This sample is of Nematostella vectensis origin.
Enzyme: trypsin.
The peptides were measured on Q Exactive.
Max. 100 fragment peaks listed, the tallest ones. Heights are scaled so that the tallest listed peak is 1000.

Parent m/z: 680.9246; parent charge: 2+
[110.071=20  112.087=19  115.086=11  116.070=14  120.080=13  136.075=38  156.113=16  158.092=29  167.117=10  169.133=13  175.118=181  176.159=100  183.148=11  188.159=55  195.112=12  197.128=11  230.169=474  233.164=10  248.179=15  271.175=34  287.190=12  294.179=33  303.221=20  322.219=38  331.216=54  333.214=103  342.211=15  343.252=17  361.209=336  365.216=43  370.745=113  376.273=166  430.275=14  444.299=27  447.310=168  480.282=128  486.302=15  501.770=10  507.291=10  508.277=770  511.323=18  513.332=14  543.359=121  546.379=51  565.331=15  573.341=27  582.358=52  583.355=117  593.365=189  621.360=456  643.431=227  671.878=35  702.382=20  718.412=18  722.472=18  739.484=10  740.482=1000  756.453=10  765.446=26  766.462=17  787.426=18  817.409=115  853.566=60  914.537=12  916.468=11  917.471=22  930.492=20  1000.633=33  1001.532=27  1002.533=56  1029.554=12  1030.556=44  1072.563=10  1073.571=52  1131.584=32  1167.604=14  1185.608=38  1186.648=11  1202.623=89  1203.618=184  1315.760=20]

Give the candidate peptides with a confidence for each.
[TMT6plex]-MFIPPVAK[TMT6plex]
P(correct): 99%
Other candidates: none close

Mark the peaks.
- 120.080: F immonium
- 167.117: internal-PP-CO
- 169.133: internal-PV-CO
- 195.112: internal-PP
- 197.128: internal-PV
- 230.169: tag ion
- 294.179: internal-PPV
- 322.219: y4++
- 333.214: a1
- 361.209: b1
- 365.216: internal-PPVA
- 370.745: y5++
- 376.273: y1
- 447.310: y2
- 480.282: a2
- 508.277: b2
- 546.379: y3
- 593.365: a3
- 621.360: b3
- 643.431: y4
- 718.412: b4
- 740.482: y5
- 853.566: y6
- 914.537: b6
- 1000.633: y7

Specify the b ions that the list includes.
b1, b2, b3, b4 and b6.

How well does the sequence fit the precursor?
m/z calculated: 680.9250. Resulting error: -0.6 ppm.

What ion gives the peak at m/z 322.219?
m/z 322.219 is y4++: the last 4 residues (PVAK), charge 2+.

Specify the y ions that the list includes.
y1, y2, y3, y4, y5, y6 and y7.